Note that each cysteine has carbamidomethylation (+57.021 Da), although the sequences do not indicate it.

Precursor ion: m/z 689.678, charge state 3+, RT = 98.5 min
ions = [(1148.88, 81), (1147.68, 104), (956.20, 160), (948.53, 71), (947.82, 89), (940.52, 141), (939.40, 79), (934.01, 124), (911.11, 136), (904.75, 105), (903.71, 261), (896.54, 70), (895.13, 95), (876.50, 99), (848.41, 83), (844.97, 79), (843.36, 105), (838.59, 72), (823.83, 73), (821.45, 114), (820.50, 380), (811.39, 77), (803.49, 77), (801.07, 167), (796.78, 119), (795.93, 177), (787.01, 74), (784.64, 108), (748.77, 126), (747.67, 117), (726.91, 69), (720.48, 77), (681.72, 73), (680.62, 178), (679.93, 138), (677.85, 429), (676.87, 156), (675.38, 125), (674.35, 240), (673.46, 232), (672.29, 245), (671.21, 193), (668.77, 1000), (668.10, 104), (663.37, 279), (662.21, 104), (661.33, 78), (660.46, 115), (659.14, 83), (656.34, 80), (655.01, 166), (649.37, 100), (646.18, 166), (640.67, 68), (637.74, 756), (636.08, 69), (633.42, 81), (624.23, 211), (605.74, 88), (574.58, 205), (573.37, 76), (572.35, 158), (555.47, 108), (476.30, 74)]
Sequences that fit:
- GAAMVGSDMVVTVEFTN[+0.9840]PLK | 0.25
Observed mass: 2066.012 Da
Ions assigned:
m/z 624.23: y11 2+
m/z 671.21: b8-H2O
m/z 674.35: b14 2+
m/z 720.48: y6
m/z 747.67: y13 2+ or b15 2+
m/z 820.50: b9
m/z 821.45: b9 13C
m/z 948.53: y8

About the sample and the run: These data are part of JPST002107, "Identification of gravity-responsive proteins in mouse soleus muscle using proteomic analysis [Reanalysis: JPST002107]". Species sampled: Mus musculus. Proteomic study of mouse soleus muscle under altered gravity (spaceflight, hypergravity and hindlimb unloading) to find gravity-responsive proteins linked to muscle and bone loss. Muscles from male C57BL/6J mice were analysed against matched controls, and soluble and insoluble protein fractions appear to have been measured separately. Proteolysis: trypsin. Which instrument and fragmentation? LTQ Orbitrap Elite and CID. Low-resolution MS/MS; allow 0.5 m/z on fragment masses.